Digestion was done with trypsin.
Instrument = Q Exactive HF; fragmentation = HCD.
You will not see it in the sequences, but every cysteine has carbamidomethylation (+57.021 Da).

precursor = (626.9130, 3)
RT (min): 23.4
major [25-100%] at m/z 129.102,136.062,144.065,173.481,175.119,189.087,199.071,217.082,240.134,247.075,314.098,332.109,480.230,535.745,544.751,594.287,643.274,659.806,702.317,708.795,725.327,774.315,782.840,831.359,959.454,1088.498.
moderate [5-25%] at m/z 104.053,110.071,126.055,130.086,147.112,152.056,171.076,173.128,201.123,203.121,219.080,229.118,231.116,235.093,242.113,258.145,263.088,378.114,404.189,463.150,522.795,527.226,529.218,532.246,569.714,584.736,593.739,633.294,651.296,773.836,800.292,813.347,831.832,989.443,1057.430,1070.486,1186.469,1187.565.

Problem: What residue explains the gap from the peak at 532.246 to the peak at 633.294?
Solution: The separation is 101.048, consistent with threonine (T) at residue mass 101.048.

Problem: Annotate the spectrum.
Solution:
- y7-H3PO4, 831.359
- a2, 189.087
- b3, 332.109
- b3-H2O, 314.098
- y11-H3PO4 2+, 659.806
- b2-H2O, 199.071
- y9-H3PO4, 1088.498
- y8-H3PO4, 959.454
- y13-H3PO4 2+, 782.840
- y10-H3PO4 2+, 594.287
- y11 2+, 708.795
- b2, 217.082
- y6-H3PO4, 702.317
- internal DM, 247.075
- y1, 175.119
- y12-H3PO4 2+, 725.327
- y10 2+, 643.274
- y12 2+, 774.315
- y8-H3PO4 2+, 480.230
- y9-H3PO4 2+, 544.751
- internal EK-H2O, 240.134
- internal MV-CO, 203.121
- internal DMM, 378.114
- y5, 633.294
- y13 2+, 831.832
- internal DM-CO, 219.080
- y9-H2O 2+, 584.736
- y8 2+, 529.218
- y6, 800.292
- y9 2+, 593.739
- y4, 532.246
- y3, 404.189
- immonium M, 104.053
- internal MV, 231.116
- y10-H3PO4, 1187.565
- internal VE-CO, 201.123
- b4, 463.150
- internal MM, 263.088
- y9, 1186.469
- internal VE, 229.118
- internal EK, 258.145
- y8, 1057.430
- internal MM-CO, 235.093

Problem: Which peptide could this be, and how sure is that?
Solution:
1) DTDMMVEKES(+79.97)TQNDR 0.95

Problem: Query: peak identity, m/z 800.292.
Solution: The peak at m/z 800.292 is assigned to y6, which represents the last 6 residues (STQNDR), charge 1+.